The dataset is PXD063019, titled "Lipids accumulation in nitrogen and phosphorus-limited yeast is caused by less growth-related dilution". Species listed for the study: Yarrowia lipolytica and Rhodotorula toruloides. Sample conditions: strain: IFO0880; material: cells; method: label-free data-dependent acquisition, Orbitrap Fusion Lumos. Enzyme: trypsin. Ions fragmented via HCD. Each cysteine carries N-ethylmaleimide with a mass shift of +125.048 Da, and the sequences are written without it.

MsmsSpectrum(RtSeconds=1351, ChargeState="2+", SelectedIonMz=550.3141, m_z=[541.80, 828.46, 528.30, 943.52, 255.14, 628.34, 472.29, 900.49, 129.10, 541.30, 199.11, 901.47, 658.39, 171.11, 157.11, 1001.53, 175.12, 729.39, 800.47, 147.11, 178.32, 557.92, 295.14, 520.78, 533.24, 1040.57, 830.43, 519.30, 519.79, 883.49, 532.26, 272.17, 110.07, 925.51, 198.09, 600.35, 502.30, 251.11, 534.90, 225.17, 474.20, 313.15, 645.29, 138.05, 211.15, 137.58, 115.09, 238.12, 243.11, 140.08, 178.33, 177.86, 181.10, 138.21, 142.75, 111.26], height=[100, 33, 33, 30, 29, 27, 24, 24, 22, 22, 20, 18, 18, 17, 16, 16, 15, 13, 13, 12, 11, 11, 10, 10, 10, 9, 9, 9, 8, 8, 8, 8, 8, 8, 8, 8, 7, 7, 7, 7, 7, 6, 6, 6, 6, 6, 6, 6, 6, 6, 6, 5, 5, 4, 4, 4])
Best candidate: RLTGAETVPR - 99%
Modifications: none
Chemical formula: C46H82N16O15
Calculated mass: 1098.6146 Da
Backbone bonds with an ion: 6 of 9
Source protein: Alkaline-phosphatase-like, core domain-containing protein (FGENESH: predicted gene_6.140, A0A0K3CFL9)
Protein positions: 88-97
Taxon: Rhodotorula toruloides
Neutral mass: 1098.614 Da
Fragment assignments:
541.80	parent-NH3++
828.46	b(8)+
943.52	y(9)+
255.14	y(2)-NH3+
628.34	b(6)+
472.29	y(4)+
541.30	parent-H2O++
157.11	y(1)-H2O+
175.12	y(1)+
729.39	b(7)+
800.47	a(8)+
830.43	y(8)+
272.17	y(2)+
925.51	b(9)+
600.35	a(6)+